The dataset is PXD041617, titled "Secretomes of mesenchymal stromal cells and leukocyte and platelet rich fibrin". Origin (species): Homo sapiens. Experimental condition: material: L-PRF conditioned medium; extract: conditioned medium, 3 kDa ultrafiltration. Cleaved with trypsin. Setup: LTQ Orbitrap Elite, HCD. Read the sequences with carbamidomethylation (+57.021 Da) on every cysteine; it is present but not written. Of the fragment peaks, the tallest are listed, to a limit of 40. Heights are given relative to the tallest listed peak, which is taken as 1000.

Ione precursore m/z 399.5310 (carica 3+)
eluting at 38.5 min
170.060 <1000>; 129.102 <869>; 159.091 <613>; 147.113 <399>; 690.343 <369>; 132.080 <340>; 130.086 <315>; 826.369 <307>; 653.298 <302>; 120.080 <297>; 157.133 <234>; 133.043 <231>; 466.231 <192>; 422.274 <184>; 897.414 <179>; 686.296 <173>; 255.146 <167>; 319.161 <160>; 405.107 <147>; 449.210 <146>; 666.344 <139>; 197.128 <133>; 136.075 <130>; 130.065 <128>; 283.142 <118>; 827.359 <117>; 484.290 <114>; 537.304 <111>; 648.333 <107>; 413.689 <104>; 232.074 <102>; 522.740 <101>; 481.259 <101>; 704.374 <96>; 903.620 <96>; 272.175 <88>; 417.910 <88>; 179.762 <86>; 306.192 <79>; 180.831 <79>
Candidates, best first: {"WLACEDFKK": "50%", "WIACEDFKK": "50%"}
The I/L forms fit the peaks equally well.
Peak identities for the leading candidate:
120.080	imm(F)
129.102	y1-18
130.086	y1-17
133.043	imm(C(cam))
147.113	y1
159.091	imm(W)
272.175	a2
405.107	int(CED)
413.689	y6^2+
422.274	y3
449.210	y7^2+
537.304	y4
648.333	y5-18
666.344	y5
826.369	y6
897.414	y7